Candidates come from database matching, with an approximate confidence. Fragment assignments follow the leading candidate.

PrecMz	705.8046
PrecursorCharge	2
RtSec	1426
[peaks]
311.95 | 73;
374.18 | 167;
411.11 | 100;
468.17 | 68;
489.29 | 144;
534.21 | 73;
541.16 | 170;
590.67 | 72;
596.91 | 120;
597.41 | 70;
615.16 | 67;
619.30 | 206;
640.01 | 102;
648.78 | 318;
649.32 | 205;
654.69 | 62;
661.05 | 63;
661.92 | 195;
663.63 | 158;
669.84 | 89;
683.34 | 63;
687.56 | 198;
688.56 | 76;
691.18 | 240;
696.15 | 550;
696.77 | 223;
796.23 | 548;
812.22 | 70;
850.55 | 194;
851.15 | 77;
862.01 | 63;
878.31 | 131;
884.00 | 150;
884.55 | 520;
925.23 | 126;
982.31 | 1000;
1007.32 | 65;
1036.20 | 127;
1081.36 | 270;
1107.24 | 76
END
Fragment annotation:
* 534.21 = y4
* 649.32 = y5
* 796.23 = y6
* 925.23 = y7
* 982.31 = y8
* 1081.36 = y9
* 541.16 = y9++
* 590.67 = y10++
* 615.16 = b6
* 1107.24 = b10
* 311.95 = b3-H2O
* 411.11 = b4-H2O
* 468.17 = b5-H2O
* 696.77 = parent-H2O++
Candidates, best first:
  ETVVGEFDDDER (near certain, 99%)
Mods: none
Monoisotopic mass: 1409.5947 Da
Precursor error: -0.0 ppm
Matched intensity: 42%
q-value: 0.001
Protein match: Probable ferredoxin (4Fe-4S) (VNG_1558H, Q9HPM8)
Protein's organism: Halobacterium salinarum
Neutral mass: 1409.595 Da

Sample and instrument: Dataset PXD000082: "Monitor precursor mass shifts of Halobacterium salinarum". Species in the dataset: Halobacterium salinarum and Homo sapiens. The sample: strain: NRC-1; material: gas vesicle-depleted cell lysate; medium: complex Halobacterium medium with trace metals (CM+). Proteolysis was carried out with trypsin. Spectra were recorded on LTQ Orbitrap using CID fragmentation. Low-resolution MS/MS; allow 0.5 m/z on fragment masses.